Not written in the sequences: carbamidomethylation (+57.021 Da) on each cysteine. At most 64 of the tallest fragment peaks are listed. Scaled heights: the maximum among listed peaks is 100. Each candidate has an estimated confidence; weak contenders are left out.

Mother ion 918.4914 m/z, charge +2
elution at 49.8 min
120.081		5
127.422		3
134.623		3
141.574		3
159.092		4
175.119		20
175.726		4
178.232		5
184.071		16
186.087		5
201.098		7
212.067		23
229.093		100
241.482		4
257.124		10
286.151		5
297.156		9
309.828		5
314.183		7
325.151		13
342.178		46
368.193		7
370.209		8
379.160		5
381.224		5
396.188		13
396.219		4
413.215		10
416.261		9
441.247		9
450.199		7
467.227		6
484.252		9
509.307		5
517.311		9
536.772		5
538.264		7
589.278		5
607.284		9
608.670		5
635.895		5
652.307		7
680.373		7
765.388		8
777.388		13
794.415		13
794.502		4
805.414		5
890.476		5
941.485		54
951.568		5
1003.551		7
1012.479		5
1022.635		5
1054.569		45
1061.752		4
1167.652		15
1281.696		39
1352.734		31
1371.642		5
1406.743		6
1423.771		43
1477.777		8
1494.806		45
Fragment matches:
ion	m/z
y1	175.12
y3	416.26
y4	517.31
y5	680.37
y6	794.42
y7	941.49
y8	1054.57
y9	1167.65
y10	1281.70
y11	1352.73
y12	1423.77
y13	1494.81
b2	229.09
b3	342.18
b4	413.22
b5	484.25
y2-NH3	286.15
y6-NH3	777.39
y12-NH3	1406.74
y13-NH3	1477.78
b2-NH3	212.07
b3-NH3	325.15
b4-NH3	396.19
b5-NH3	467.23
b6-NH3	538.26
b7-NH3	652.31
b8-NH3	765.39
a2	201.10
a3	314.18
int AN	186.09
int AAN	257.12
int NIAA	370.21
int NYT	379.16
Imm-F	120.08
Sequence: NNIAAANLIFNYTLQR, 99%
Error: -0.4 ppm; Bond coverage: 13 of 15; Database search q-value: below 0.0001

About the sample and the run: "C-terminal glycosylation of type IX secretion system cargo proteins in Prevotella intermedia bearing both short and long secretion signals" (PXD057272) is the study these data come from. This sample is of Prevotella intermedia ATCC 25611 = DSM 20706 origin. Recorded for this sample: strain: ATCC 25611; medium: brain-heart infusion and tryptic soy broth with hemin, vitamin K and cysteine; time: 24 h growth. Proteins were digested with trypsin. The instrument used was Orbitrap Fusion Lumos.